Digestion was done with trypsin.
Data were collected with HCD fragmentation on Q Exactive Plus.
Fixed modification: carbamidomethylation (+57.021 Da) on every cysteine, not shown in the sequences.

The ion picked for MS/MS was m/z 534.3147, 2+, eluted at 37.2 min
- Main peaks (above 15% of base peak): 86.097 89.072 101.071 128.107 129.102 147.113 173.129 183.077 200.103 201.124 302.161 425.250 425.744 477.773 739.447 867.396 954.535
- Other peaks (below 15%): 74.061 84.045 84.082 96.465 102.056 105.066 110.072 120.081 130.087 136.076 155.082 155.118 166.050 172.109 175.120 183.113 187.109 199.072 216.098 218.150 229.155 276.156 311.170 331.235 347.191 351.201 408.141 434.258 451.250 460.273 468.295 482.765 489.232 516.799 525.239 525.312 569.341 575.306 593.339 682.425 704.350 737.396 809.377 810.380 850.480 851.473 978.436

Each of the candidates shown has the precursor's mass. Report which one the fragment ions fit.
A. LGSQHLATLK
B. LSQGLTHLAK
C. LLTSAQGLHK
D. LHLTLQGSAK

B, LSQGLTHLAK. Count of matched b and y ions: 4 for A, 14 for B, 3 for C and 6 for D.

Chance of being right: 99%
Ions assigned: immonium L/I 86.097, y7+ 739.447, b8++ 425.744, immonium Q 101.071, y9++ 477.773, y1+ 147.113, y8-H2O++ 425.250, a2+ 173.129, b2+ 201.124, y9+ 954.535, y1-H2O+ 129.102, y2+ 218.150, b8+ 850.480, int SQ 216.098, immonium Q-NH3 84.045, y5+ 569.341, y8++ 434.258, immonium K-NH3 84.082, y1-NH3+ 130.087, b3-H2O+ 311.170, y4+ 468.295, y3+ 331.235, precursor-H2O++ 525.312, immonium H 110.072, b7+ 737.396, y6+ 682.425, immonium T 74.061, b2-H2O+ 183.113